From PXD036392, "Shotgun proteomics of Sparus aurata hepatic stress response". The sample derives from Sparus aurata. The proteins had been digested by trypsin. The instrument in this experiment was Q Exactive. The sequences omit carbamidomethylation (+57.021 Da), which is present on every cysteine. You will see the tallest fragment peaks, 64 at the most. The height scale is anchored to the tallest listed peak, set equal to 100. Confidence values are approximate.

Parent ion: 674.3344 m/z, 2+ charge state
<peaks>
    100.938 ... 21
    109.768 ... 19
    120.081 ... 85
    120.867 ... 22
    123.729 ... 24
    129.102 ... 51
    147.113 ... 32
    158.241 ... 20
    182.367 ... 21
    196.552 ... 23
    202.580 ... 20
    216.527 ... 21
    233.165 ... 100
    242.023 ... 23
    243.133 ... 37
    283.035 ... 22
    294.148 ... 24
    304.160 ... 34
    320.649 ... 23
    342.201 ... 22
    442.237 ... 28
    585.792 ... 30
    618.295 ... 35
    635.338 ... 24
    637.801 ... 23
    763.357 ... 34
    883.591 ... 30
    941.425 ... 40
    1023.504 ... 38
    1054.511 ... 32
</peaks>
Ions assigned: {"120.081": "imm F", "129.102": "y1-H2O", "147.113": "y1", "233.165": "a2", "294.148": "y2", "342.201": "int EVI", "635.338": "y5", "941.425": "b8", "1023.504": "y9-CH4SO", "1054.511": "b9"}
ID: LFDEAHEVIM(+15.99)K (very likely)
Mods: oxidation on M10 | Chemical formula: C60H94N14O19S | Precursor mass error: +0.2 ppm | Backbone bonds with an ion: 4 of 10 | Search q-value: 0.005 | Source protein: glutathione transferase (gstt1a, A0A671X715) | Location: 246-256 | Precursor neutral mass: 1346.654 Da | Stretches of unproven order: L1-H6, E7-V8